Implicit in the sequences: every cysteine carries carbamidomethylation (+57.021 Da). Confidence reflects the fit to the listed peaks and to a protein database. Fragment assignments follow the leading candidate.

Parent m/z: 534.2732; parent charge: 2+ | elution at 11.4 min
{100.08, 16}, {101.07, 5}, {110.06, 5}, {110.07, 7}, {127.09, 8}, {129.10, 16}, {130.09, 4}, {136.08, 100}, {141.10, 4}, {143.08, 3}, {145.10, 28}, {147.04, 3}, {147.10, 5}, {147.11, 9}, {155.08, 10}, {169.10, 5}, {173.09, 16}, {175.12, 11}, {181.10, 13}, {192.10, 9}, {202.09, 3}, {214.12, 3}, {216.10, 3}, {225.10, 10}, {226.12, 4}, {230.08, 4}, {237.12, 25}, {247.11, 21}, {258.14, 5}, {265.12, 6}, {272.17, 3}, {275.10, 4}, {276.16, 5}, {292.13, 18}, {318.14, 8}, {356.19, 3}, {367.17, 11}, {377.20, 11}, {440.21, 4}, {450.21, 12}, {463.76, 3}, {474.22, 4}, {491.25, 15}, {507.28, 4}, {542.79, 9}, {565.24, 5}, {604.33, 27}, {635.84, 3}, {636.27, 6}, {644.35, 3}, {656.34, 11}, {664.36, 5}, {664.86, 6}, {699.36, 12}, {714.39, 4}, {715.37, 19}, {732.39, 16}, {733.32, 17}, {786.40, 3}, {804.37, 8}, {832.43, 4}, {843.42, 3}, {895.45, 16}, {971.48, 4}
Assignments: 101.07 (immonium Q), 129.10 (y1-H2O), 130.09 (y1-NH3), 136.08 (immonium Y), 145.10 (a2), 147.11 (y1), 155.08 (b2-H2O), 173.09 (b2), 216.10 (NT internal), 237.12 (y4-H2O++), 247.11 (TY-H2O internal), 258.14 (y2-H2O), 265.12 (TY internal), 276.16 (y2), 292.13 (YQ internal), 318.14 (b3-H2O), 356.19 (QLN internal), 377.20 (y3), 474.22 (y4-NH3), 491.25 (y4), 604.33 (y5), 715.37 (y6-NH3), 732.39 (y6), 895.45 (y7)
Candidate peptides:
  ATYQLNTEK - very high
Elemental formula: C46H74N12O17; Precursor mass error: +2.2 ppm; Share of listed intensity explained: 60%; Cleavages seen: 7 of 8; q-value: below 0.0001; Measured neutral mass: 1066.532 Da; Residues the ladder does not order: A1-T2

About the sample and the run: The biological source of the sample is Chlamydomonas reinhardtii. Sample details: strain: 21gr (CC-1690, mt+); genotype: wild type; material: cilia. Digestion of the proteins employed trypsin. Acquisition details: instrument Q Exactive HF, fragmentation HCD.